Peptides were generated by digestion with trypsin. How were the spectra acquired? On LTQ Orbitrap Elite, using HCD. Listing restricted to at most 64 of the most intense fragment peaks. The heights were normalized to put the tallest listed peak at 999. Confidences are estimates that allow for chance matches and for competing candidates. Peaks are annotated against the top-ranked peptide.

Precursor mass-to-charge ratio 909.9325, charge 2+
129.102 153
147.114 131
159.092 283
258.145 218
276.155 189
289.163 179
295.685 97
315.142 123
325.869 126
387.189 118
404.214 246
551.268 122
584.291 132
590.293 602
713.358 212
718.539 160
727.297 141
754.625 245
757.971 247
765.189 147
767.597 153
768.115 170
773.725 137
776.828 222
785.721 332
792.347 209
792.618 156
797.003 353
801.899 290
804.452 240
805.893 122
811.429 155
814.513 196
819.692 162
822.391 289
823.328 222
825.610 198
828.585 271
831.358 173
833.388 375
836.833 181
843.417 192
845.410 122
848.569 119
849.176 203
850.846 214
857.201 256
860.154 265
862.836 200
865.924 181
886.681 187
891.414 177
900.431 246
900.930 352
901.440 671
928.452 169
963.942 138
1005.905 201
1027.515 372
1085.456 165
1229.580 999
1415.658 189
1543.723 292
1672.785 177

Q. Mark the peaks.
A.
147.11	y1 +K
276.16	y2 +E
404.21	y3 +Q
590.29	y4 +W
792.35	y6 +SD
891.41	y7 +V
713.36	b6
928.45	b8 +SQ
1027.52	b9 +V
1229.58	b11 +SD
1415.66	b12 +W
1543.72	b13 +Q
129.10	y1-18
258.15	y2-18
387.19	y3-17
900.93	precursor-18^2
159.09	Imm-W

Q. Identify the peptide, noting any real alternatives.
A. RIEQGESQVSDWQEK [almost certain, 99%]

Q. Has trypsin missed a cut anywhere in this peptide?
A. The sequence shows 1: after R1.

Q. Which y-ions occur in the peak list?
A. y1, y2, y3, y4, y6 and y7.

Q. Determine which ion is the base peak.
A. For m/z 1229.580, the assignment is b11: the first 11 residues (RIEQGESQVSD), charge 1+.

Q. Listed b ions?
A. b6, b8, b9, b11, b12 and b13.